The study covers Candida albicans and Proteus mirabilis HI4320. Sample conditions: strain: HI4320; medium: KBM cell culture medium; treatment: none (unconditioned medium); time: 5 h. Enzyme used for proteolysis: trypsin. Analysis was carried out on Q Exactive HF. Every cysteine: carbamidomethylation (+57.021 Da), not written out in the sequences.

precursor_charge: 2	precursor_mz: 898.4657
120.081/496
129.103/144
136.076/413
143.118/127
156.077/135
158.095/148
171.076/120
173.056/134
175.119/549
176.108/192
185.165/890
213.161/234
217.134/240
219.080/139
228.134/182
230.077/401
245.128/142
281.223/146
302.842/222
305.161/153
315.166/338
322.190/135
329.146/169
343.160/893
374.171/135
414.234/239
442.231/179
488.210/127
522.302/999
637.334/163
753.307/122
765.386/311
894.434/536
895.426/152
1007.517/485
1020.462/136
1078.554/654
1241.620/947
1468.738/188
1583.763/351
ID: IVDGGIYAIEQDSLFR, 0.99
Monoisotopic mass: 1794.9152 Da; Precursor mass error: +0.9 ppm; Bond coverage: 12 of 15; Protein: Regulatory protein (PMI1536, B4EXW9); Species: Proteus mirabilis
Marked peaks: 175.119: y1; 322.190: y2; 522.302: y4; 637.334: y5; 765.386: y6; 894.434: y7; 1007.517: y8; 1078.554: y9; 1241.620: y10; 1468.738: y13; 1583.763: y14; 213.161: b2; 442.231: b5; 158.095: y1-NH3; 305.161: y2-NH3; 185.165: a2; 414.234: a5; 173.056: internal DG; 228.134: internal GGI; 230.077: internal DGG; 329.146: internal VDGG; 343.160: internal DGGI; 120.081: immonium F; 136.076: immonium Y